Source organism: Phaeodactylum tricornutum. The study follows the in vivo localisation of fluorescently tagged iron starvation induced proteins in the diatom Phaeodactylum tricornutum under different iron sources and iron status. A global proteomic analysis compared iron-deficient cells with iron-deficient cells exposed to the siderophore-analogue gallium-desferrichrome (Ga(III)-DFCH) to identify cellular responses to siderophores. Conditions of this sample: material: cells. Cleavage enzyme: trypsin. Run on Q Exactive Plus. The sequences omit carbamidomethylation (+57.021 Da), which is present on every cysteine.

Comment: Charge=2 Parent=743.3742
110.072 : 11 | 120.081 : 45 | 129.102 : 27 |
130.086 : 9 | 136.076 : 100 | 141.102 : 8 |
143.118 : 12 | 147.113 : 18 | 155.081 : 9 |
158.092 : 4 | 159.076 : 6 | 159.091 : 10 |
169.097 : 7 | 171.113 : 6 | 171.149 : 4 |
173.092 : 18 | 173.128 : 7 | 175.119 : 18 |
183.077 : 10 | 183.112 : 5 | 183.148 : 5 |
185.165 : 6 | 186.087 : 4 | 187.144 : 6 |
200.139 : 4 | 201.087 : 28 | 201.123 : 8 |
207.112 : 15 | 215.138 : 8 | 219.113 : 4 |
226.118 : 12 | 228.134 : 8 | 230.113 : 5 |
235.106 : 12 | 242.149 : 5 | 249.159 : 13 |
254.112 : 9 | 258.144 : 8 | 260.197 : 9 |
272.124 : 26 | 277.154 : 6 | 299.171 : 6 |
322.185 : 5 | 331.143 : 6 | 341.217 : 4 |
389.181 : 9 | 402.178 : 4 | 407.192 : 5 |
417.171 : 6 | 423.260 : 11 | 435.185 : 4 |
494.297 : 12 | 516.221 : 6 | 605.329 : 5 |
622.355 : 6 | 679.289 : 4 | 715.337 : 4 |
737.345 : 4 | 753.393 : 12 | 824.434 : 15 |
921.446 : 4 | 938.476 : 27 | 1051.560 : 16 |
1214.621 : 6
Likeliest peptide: EAAYLNAMQAYLK, 99%
Chemical formula: C67H104N16O20S
Calculated mass: 1484.7334 Da
Bonds covered: 11 of 12
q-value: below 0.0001
Source protein: Uncharacterized protein (PTTT1_LOCUS765, A0A8J9WZ54)
Protein's organism: Phaeodactylum tricornutum
Order not fixed by the main ion series: E1-A2
Fragment annotation: y1 (147.11) | y2 (260.20) | y3 (423.26) | y4 (494.30) | y5 (622.36) | y6 (753.39) | y7 (824.43) | y8 (938.48) | y9 (1051.56) | y10 (1214.62) | b2 (201.09) | b3 (272.12) | b4 (435.19) | y1-H2O (129.10) | y1-NH3 (130.09) | y5-NH3 (605.33) | y8-NH3 (921.45) | b2-H2O (183.08) | b3-H2O (254.11) | b7-H2O (715.34) | a2 (173.09) | a4 (407.19) | internal-NA-CO (158.09) | internal-NA (186.09) | internal-LN-CO (200.14) | internal-AY-CO (207.11) | internal-LN (228.13) | internal-AY (235.11) | internal-YL-CO (249.16) | internal-YL (277.15) | internal-LNA (299.17) | internal-AMQ (331.14) | internal-AMQA (402.18) | imm Y (136.08)